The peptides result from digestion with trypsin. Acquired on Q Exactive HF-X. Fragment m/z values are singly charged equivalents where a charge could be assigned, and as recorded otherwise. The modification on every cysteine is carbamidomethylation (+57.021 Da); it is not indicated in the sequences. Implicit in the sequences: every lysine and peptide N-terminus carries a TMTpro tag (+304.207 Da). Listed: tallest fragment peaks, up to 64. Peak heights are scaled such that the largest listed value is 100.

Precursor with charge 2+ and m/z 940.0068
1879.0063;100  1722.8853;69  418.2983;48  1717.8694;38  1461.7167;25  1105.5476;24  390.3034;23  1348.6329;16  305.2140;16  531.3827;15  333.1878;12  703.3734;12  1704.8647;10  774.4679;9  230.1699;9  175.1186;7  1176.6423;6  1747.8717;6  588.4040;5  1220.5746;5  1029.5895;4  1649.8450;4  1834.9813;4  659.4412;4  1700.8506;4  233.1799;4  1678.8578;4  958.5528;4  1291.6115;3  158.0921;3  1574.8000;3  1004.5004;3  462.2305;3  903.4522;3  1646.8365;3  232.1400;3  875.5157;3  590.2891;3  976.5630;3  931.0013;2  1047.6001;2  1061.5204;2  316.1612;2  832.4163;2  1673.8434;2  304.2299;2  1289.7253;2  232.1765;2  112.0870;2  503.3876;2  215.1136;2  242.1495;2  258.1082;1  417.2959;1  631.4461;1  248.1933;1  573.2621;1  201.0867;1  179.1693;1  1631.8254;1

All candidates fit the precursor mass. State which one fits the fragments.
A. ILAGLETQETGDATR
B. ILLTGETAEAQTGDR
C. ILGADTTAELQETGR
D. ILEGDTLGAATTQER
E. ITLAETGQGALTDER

Candidate C: ILGADTTAELQETGR. Matched b and y ions per candidate: 9 for A, 6 for B, 24 for C, 6 for D and 4 for E.

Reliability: secure
Fragment assignments: 112.0870 -> immonium R-NH3, 158.0921 -> y1-NH3, 175.1186 -> y1, 201.0867 -> internal AE, 215.1136 -> y2-NH3, 232.1400 -> y2, 242.1495 -> internal LQ, 258.1082 -> internal QE, 305.2140 -> whole tag, 316.1612 -> y3-NH3, 333.1878 -> y3, 390.3034 -> a1, 418.2983 -> b1, 462.2305 -> y4, 503.3876 -> a2, 531.3827 -> b2, 573.2621 -> y5-NH3, 588.4040 -> b3, 590.2891 -> y5, 631.4461 -> a4, 659.4412 -> b4, 703.3734 -> y6, 774.4679 -> b5, 832.4163 -> y7, 875.5157 -> b6, 903.4522 -> y8, 931.0013 -> parent-H2O++, 958.5528 -> b7-H2O, 976.5630 -> b7, 1004.5004 -> y9, 1029.5895 -> b8-H2O, 1047.6001 -> b8, 1105.5476 -> y10, 1176.6423 -> b9, 1220.5746 -> y11, 1289.7253 -> b10, 1291.6115 -> y12, 1348.6329 -> y13, 1461.7167 -> y14, 1879.0063 -> parent